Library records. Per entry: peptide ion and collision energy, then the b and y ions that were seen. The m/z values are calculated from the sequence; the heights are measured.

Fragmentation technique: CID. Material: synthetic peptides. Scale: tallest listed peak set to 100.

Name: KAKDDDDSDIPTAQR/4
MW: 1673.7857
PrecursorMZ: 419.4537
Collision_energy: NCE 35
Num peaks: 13
279.648 1 b5++
286.661 7 y5++
303.178 2 y2
328.234 1 b3
337.161 2 b6++
374.215 1 y3
394.675 2 b7++
400.717 1 y7++
443.261 2 b4
475.262 1 y4
495.704 100 b9++
552.246 28 b10++
572.315 2 y5

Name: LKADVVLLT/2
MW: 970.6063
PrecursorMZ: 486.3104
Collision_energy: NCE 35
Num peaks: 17
214.629 5 b4++
233.150 21 y2
242.186 13 b2
264.163 2 b5++
346.234 22 y3
370.239 10 b7++
426.781 100 b8++
428.250 5 b4
429.768 9 y8++
445.302 19 y4
527.319 24 b5
544.370 2 y5
626.387 41 b6
730.435 7 y7
739.471 53 b7
852.555 75 b8
858.529 2 y8

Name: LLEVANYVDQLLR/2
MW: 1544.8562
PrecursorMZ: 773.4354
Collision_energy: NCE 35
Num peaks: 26
227.175 5 b2
288.203 20 y2
356.218 17 b3
401.287 21 y3
455.286 15 b4
510.777 3 y8++
526.324 24 b5
529.346 24 y4
546.296 1 y9++
595.830 1 y10++
640.366 12 b6
644.373 79 y5
660.351 24 y11++
716.893 5 y12++
743.441 100 y6
803.430 20 b7
902.498 24 b8
906.504 47 y7
1017.525 15 b9
1020.547 87 y8
1091.584 78 y9
1145.584 15 b10
1190.653 35 y10
1258.668 25 b11
1319.695 19 y11
1371.752 28 b12